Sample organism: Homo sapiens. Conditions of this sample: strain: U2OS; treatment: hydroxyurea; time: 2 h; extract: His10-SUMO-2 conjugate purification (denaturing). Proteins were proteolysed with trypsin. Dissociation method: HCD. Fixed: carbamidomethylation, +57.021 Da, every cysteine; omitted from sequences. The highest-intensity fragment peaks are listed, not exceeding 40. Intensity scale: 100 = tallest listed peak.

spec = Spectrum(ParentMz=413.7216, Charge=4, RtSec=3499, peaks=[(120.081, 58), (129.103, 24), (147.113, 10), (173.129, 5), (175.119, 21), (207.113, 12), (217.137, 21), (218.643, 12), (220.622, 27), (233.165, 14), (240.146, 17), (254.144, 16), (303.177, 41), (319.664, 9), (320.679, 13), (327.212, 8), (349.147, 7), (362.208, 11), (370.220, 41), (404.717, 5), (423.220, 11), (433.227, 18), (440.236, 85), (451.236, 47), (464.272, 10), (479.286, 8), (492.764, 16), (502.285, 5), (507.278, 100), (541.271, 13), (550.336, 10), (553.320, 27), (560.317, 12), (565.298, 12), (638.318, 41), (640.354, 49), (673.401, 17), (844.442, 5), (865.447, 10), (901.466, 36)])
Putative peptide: (+43.01)-GLRHMIGGFSLHQR
Reliability: 99%
Share of listed intensity explained: 74% | Bonds covered: 11 of 13 | Protein's organism: Homo sapiens | Measured neutral mass: 1650.857 Da
Matched peaks: [(120.08, "imm. F"), (175.12, "y1"), (220.62, "y3²⁺"), (254.14, "b4²⁺"), (303.18, "y2"), (319.66, "b5²⁺"), (320.68, "y5²⁺"), (370.22, "b3"), (404.72, "b7²⁺"), (433.23, "b8²⁺"), (440.24, "y3"), (451.24, "y8²⁺"), (479.29, "a4"), (507.28, "b4"), (541.27, "b10-H2O²⁺"), (553.32, "y4"), (638.32, "b5"), (640.35, "y5"), (844.44, "y7"), (865.45, "b8"), (901.47, "y8")]